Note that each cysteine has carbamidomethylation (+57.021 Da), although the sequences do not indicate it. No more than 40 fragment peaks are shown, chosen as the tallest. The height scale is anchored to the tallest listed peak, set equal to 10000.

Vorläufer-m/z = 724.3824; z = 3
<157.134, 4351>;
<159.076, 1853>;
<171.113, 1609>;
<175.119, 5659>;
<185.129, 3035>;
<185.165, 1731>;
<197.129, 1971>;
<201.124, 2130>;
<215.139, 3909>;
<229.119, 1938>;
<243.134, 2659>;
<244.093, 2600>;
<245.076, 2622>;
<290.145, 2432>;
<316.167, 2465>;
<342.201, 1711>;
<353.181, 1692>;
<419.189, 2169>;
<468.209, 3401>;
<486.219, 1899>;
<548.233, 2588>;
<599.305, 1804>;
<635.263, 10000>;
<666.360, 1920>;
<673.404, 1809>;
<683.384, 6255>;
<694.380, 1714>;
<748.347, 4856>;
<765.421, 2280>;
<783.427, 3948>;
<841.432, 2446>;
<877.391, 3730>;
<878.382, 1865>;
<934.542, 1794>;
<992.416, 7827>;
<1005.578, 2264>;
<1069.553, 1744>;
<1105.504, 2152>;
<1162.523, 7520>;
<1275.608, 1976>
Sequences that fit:
#1 ELQDIIAILGIDELSEEDR - high
Intensity explained: 77%
Cleavages seen: 15 of 18
Peak identities: 175.119 [y1 +R]; 290.145 [y2 +D]; 419.189 [y3 +E]; 548.233 [y4 +E]; 635.263 [y5 +S]; 748.347 [y6 +L]; 877.391 [y7 +E]; 992.416 [y8 +D]; 1105.504 [y9 +I]; 1162.523 [y10 +G]; 1275.608 [y11 +L]; 243.134 [b2 +EL]; 486.219 [b4 +QD]; 599.305 [b5 +I]; 783.427 [b7 +IA]; 353.181 [b3-H2O]; 468.209 [b4-H2O]; 694.380 [b6-H2O]; 765.421 [b7-H2O]; 215.139 [a2]; 157.134 [internal IA-CO]; 171.113 [internal LG]; 185.129 [internal IA]; 201.124 [internal LS]; 229.119 [internal DI]; 244.093 [internal QD]; 245.076 [internal DE]; 342.201 [internal DII]

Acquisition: Digest: trypsin. Measured on Q Exactive.